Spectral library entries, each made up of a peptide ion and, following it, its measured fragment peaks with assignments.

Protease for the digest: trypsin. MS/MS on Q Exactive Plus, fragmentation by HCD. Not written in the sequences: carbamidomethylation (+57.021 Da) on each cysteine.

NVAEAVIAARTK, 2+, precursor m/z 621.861
86.097 478 Imm-L/I
87.056 37 a1
97.664 60
101.071 42
102.055 88 Imm-E
110.071 157
112.087 32 Imm-R-NH3
114.401 33
115.087 36
120.080 97
127.086 46
129.102 324 y1-H2O
130.086 123 y1-NH3
136.075 160
141.102 72
143.117 65 VA-CO internal
147.112 214 y1
157.133 79 IA-CO internal
169.096 131
171.112 68 VA internal
173.092 35 AE-CO internal
173.128 80
175.119 62
185.128 33 IA internal
185.164 43
186.123 999 a2
187.071 31
197.128 50
200.139 34
201.086 102 AE internal
201.123 247
214.118 648 b2
215.139 94
218.150 41
225.122 49
229.117 206
240.134 34
242.149 157
243.133 33
249.160 31
258.144 33
259.092 37
268.129 56 b3-NH3
272.123 129 AEA internal
285.155 293 b3
300.154 293 VAE internal
308.170 78
354.164 32
355.233 33 AVIA internal
371.190 68 VAEA internal
381.213 105
404.261 35 y3
405.213 62
413.238 40 EAVI internal
414.196 117 b4
415.264 31 y8 2+
416.236 35
468.204 41 b5-NH3
472.781 57
475.300 105 y4
480.199 32
485.234 149 b5
508.195 237
508.292 118
515.306 118 y10 2+
530.339 48
531.327 52
546.334 288 y5
564.836 31 y11 2+
567.271 33 b6-NH3
569.832 39
570.326 37
584.303 84 b6
593.289 82
603.288 37
604.334 58
612.846 33
613.356 50
629.408 75
630.398 32
659.418 525 y6
661.355 34
703.369 31
732.397 173
742.485 38
746.368 76
758.487 332 y7
814.424 30
815.418 31
829.523 459 y8
831.465 303
832.457 31
845.425 32
871.535 47
901.500 50
944.548 95
958.565 356 y9
1000.580 46
1015.587 78
1029.601 668 y10
Confidence in the match: 0.99

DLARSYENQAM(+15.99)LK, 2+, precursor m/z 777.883
110.070 23
120.080 14
129.102 183 y1-H2O
130.086 92 y1-NH3
132.076 12
136.075 46 Imm-Y
147.112 178 y1
155.080 13
171.074 10
201.123 78 a2
215.137 17
226.116 13
229.116 49 b2
233.130 18
242.184 27 y2-H2O
260.169 13
260.195 129 y2
261.122 11
300.154 11 b3
312.190 17
343.231 74 y3-CH4SO
407.229 57 y3
414.269 31 y4-CH4SO
439.229 10 b4-NH3
456.253 33 b4
466.221 10 b8-H2O 2+
466.712 11 b8-NH3 2+
475.219 21 b8 2+
478.265 26 y4
483.734 64
528.279 14
530.237 13 b9-H2O 2+
530.737 31 b9-NH3 2+
539.250 97 b9 2+
543.287 16 b5
552.256 11
566.252 27 b10-NH3 2+
574.766 75 b10 2+
607.775 16
616.289 21
639.778 16 b11-NH3 2+
648.286 14 b11 2+
656.370 22 y6-CH4SO
659.325 14
663.820 17 y11 2+
678.349 12 a6
688.367 83
702.860 14
703.344 12 y6-NH3
706.351 42 b6
707.343 18
710.846 25
711.341 27
715.370 13
720.367 75 y6
728.859 15
732.366 12
736.871 34
737.367 94
745.879 999 parent-CH4SO 2+
745.986 13
746.020 16
760.384 19
768.865 26 parent-H2O 2+
769.370 66 parent-NH3 2+
770.859 15
807.378 16
832.358 11
834.415 10
835.389 103 b7
849.397 14 y7
852.405 12
949.435 61 b8
950.426 32
966.460 11
1033.515 12
1035.500 22 y9-CH4SO
1036.519 14
1043.438 11
1049.488 45 a9
1077.491 98 b9
1099.492 28 y9
1120.534 72 a10
1131.495 12 b10-NH3
1132.504 13 b10-NH3 13C
1148.529 139 b10
1165.543 15
1203.568 44
1226.550 11
1231.563 96 b11-CH4SO
1295.568 60 b11
1316.638 32
1344.649 58 b12-CH4SO
1362.653 17
1380.648 23 a12
1408.641 31 b12
Confidence in the match: 0.99

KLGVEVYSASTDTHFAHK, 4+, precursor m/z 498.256
137.078 257
143.081 114
143.117 527
147.112 613 y1
155.080 104
156.075 80
157.095 102
157.133 108
159.075 401
159.090 117
161.091 88
171.076 124
171.112 237
173.090 95
173.127 283
175.118 241
183.111 92
183.148 143
185.127 79
185.163 118
187.070 89
187.106 120
187.142 96
189.086 148
197.127 109
199.179 161
201.122 308
204.133 94
207.111 119
209.103 111
215.138 84
217.080 126
219.112 167
223.107 247
223.154 367
229.116 121
233.090 131
235.106 82
235.142 94
248.086 85
249.158 100
251.101 148
251.148 353
255.144 107
258.143 105
260.195 81
266.160 146 y2-H2O
280.126 107
284.170 208 y2
286.138 152 GVE internal
320.170 85 y5 2+
329.146 84
355.206 151 y3
370.694 168 y6 2+
385.206 183 GVEV internal
398.276 176 b4
399.222 123 LGVE internal
399.577 90
410.239 87
428.204 129 y7 2+
469.724 140 y8-H2O 2+
478.728 150 y8 2+
495.724 82
496.223 92
502.275 191 y4
509.308 117 b5-H2O
513.240 145 y9-H2O 2+
522.245 443 y9 2+
527.317 674 b5
530.290 96
548.278 122
549.279 196
557.763 244 y10 2+
592.280 132 y11-H2O 2+
598.391 273 a6
601.276 375 y11 2+
608.374 83 b6-H2O
621.332 80
626.385 999 b6
628.362 100
629.358 215
639.334 166 y5
676.347 89 b13 2+
692.305 160
740.380 305 y6
743.377 240
744.382 648
748.379 78
760.328 91
769.368 120
789.450 158 b7
807.336 141
824.361 355
837.403 100 y7-H2O
855.404 339 y7
857.466 364
863.416 83
897.392 94
956.451 168 y8
1043.480 184 y9
Confidence in the match: 0.99

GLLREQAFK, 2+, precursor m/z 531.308
74.061 65
84.045 85 Imm-E-H2O
84.081 589 Imm-K-NH3
86.097 651 Imm-L/I
97.663 31
101.071 56 Imm-Q
101.107 43 Imm-K
102.055 73 Imm-E
104.053 102
110.071 95
112.087 33 Imm-R-NH3
115.087 44
120.081 733 Imm-F
127.087 24
129.102 999 y1-H2O
130.086 538 y1-NH3
136.075 314
143.081 23
143.117 229 a2
147.112 752 y1
155.081 24
157.133 29
159.076 38
159.091 26
159.113 27
171.112 97 b2
173.128 63
175.118 59
183.113 23
185.128 23
187.143 110
191.117 57 AF-CO internal
197.128 25
199.180 24
201.123 58
207.112 40
215.138 51
218.149 34
219.112 52 AF internal
228.134 23
229.117 46
233.091 41
244.165 27
251.101 64
253.165 25
258.142 33
260.196 28
276.170 30 b5-H2O 2+
278.153 31
279.097 35
286.137 36
293.685 31
294.180 188 y2
341.191 24
343.159 43
362.210 26
365.218 39 y3
370.723 27
383.195 44
391.204 192
391.705 536
440.298 36 b4
464.283 24
476.262 30
477.266 33
504.256 99
522.297 30 parent-H2O 2+
522.795 46 parent-NH3 2+
527.294 23 LREQ internal
541.343 25 a5
552.322 30
569.343 51 b5
607.297 51
608.304 59
617.277 29
622.318 31 y5
623.395 27
624.403 42
635.293 84
636.296 137
638.319 25
652.406 30
653.312 29
654.311 47
655.334 28
669.408 42
697.399 117 b6
740.440 226 a7
751.406 24 b7-NH3
761.388 36 y6-NH3
764.385 23
768.434 409 b7
778.416 25 y6
781.393 42
782.405 114
874.479 32 y7-NH3
887.507 210 a8
891.500 48 y7
915.503 209 b8
933.521 53
Confidence in the match: 0.99